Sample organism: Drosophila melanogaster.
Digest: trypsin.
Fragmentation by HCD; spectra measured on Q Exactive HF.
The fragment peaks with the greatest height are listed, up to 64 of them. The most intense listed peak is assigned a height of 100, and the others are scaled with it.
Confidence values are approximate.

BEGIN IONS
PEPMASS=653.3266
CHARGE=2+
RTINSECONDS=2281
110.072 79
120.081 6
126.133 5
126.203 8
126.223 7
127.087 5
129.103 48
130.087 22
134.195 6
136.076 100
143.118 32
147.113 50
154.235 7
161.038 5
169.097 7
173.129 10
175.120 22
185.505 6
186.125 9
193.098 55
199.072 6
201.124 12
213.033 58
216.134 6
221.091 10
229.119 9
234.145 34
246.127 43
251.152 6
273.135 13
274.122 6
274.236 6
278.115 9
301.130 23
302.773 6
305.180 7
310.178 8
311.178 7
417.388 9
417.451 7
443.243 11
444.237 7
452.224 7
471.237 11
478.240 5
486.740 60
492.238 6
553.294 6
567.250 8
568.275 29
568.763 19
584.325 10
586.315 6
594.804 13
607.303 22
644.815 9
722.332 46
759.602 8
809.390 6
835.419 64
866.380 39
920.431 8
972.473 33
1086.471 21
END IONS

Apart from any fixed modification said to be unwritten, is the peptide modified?
No, nothing to report.

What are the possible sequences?
1. GIYHLDTNSASK (0.99)

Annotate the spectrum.
H immonium at 110.072, y1-H2O at 129.103, y1-NH3 at 130.087, Y immonium at 136.076, a2 at 143.118, y1 at 147.113, internal LD-CO at 201.124, y2-H2O at 216.134, internal LD at 229.119, y2 at 234.145, internal HL at 251.152, internal YH-CO at 273.135, internal YH at 301.130, y3 at 305.180, a4 at 443.243, b4 at 471.237, y9++ at 486.740, b9-H2O++ at 492.238, y10++ at 568.275, b5 at 584.325, y6 at 607.303, precursor-NH3++ at 644.815, y7 at 722.332, y8 at 835.419, y9 at 972.473
Likely co-fragmented peptide: GYGYGNQDYNR, 2+, precursor 653.78. Ions: y1 at 175.120, b2 at 221.091, b3 at 278.115, y3 at 452.224, y4 at 567.250, y7 at 866.380